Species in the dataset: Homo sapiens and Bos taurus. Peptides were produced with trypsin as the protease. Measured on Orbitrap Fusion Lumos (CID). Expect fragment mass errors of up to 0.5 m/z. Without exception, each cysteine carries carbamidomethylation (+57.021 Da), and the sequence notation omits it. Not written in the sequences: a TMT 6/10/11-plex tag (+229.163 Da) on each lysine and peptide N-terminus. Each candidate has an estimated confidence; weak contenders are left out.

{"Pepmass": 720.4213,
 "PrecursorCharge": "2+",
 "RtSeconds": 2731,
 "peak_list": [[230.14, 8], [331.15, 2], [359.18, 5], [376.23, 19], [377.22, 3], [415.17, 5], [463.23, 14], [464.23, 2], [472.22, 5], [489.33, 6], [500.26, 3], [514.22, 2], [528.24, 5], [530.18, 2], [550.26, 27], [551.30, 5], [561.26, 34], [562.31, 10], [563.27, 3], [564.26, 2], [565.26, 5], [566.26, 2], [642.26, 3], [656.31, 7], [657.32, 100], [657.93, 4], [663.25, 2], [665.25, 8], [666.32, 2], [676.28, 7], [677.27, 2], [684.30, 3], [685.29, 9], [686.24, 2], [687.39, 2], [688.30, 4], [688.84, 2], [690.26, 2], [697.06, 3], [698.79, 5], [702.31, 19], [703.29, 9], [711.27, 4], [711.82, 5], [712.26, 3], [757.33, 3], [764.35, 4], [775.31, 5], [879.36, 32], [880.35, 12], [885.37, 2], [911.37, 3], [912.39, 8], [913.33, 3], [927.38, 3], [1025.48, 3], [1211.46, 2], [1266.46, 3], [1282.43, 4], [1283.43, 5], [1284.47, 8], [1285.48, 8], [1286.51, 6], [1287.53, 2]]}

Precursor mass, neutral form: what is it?
The m/z less the proton mass (1.00728), all multiplied by 2, is 1438.828 Da.

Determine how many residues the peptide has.
Peptide length = 9 residues.

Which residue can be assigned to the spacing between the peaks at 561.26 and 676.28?
Peak-to-peak difference 115.02; matches aspartate (D), residue mass 115.03.

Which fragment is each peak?
* 359.18 = y1-NH3
* 376.23 = y1
* 377.22 = y1+i
* 415.17 = b2
* 500.26 = a3
* 528.24 = b3
* 561.26 = y3
* 562.31 = y3+i
* 665.25 = b4
* 666.32 = b4+i
* 676.28 = y4
* 677.27 = y4+i
* 757.33 = y5-H2O
* 764.35 = b5
* 775.31 = y5
* 879.36 = b6
* 880.35 = b6+i
* 912.39 = y6
* 913.33 = y6+i
* 1025.48 = y7

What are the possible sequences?
GQLHVDGQK, 99%

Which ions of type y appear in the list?
y1, y3, y4, y5, y6 and y7.

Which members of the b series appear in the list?
b2, b3, b4, b5 and b6.

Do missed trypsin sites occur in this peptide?
No site was missed.

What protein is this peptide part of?
Phosphoribosylformylglycinamidine synthase (PFAS, O15067, Homo sapiens), residues 237 to 245.